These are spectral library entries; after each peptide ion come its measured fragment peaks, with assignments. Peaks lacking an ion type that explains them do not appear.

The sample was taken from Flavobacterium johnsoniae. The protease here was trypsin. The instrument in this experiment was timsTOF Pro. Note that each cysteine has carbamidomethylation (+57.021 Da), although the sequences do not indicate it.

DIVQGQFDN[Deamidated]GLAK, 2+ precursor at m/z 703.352
229.119 10 b2
285.155 11 int. VQG
328.184 51 b3
388.254 10 y4
503.279 16 y5
513.268 17 b5
530.754 27 y10-H2O++
531.248 15 y10-NH3++
539.758 27 y10++
580.297 9 y11-H2O++
589.297 29 y11++
618.301 11 y6
765.375 71 y7
876.421 19 y8-NH3
893.443 11 y8
932.446 16 y9-H2O
950.457 67 y9
1061.481 10 y10-NH3
1078.519 100 y10
1177.588 96 y11
How sure: almost certain